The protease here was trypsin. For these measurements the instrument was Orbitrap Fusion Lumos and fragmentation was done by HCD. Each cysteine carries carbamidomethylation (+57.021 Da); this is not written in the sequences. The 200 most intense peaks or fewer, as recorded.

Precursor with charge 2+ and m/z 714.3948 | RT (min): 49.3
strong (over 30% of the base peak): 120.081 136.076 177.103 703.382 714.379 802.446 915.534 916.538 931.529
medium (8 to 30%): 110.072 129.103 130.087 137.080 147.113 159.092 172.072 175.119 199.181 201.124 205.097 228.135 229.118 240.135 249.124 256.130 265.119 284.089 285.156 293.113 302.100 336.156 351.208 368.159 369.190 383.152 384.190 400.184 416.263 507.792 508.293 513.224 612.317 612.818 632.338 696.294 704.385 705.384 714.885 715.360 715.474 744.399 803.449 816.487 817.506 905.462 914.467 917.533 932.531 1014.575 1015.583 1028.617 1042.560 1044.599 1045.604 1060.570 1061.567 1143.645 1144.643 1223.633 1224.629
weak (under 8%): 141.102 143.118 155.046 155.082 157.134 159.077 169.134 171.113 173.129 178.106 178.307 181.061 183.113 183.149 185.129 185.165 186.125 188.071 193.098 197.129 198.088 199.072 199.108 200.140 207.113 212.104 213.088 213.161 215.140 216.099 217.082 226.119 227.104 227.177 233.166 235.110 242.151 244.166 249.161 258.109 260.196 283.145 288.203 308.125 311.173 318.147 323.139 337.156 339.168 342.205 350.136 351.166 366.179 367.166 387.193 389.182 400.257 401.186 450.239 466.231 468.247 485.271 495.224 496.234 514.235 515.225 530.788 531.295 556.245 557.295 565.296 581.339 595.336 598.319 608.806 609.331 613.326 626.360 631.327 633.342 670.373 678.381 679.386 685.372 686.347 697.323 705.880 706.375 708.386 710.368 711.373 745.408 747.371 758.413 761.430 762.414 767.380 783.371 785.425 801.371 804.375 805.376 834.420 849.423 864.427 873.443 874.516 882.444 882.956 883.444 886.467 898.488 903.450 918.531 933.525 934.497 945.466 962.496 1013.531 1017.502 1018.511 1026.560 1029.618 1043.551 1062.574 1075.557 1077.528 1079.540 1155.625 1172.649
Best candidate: GNLDILVATDVAAR [very high, 99%]
Formula: C61H106N18O21
Explained intensity: 26%
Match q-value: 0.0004
Order taken from the database: G1-N2, V11-A13
Identified fragments:
155.046: b2-NH3
172.072: b2
175.119: y1
242.151: VAA internal
285.156: b3
342.205: LDI internal
383.152: b4-NH3
400.184: b4
401.186: b4 isotope
416.263: y4
496.234: b5-NH3
531.295: y5
609.331: b6-NH3
626.360: b6
632.338: y6
633.342: y6 isotope
685.372: y7-H2O
686.347: y7-NH3
703.382: y7
704.385: y7 isotope
705.384: y7 2nd isotope
708.386: b7-NH3
785.425: y8-NH3
802.446: y8
803.449: y8 isotope
915.534: y9
916.538: y9 isotope
917.533: y9 2nd isotope
918.531: y9 3rd isotope
1028.617: y10
1029.618: y10 isotope
1143.645: y11
1144.643: y11 isotope